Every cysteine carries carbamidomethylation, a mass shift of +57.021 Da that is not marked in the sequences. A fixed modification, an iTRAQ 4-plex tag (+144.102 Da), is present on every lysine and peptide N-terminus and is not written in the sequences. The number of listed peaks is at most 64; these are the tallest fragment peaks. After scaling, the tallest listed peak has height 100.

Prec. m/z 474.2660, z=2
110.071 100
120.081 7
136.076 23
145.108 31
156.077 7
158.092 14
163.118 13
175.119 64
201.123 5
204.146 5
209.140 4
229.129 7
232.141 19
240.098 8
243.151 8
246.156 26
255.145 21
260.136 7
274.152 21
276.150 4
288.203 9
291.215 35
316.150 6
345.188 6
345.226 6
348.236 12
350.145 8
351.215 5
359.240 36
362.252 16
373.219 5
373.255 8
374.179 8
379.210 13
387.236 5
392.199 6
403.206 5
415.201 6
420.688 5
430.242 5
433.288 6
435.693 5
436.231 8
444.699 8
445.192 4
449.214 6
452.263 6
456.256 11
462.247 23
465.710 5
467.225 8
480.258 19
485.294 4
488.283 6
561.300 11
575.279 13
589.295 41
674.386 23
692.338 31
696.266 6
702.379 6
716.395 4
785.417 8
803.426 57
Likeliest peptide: TLEDVAR (leaning); else ELSDIAR (doubtful)
The fragments do not clearly separate these candidates.
Precursor neutral mass: 946.517 Da
Assigned peaks (best match): 175.119: y1 | 345.226: y3 | 589.295: y5 | 246.156: b1 | 359.240: b2 | 488.283: b3 | 702.379: b5 | 158.092: y1-NH3 | 229.129: y2-NH3 | 674.386: a5 | 145.108: tag ion

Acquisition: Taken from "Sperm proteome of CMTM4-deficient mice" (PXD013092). Species of origin: Mus musculus. Conditions of this sample: material: sperm; itraq mix: Cmtm4 knockout and wild type. Protease used: trypsin. Analysis was carried out on Q Exactive.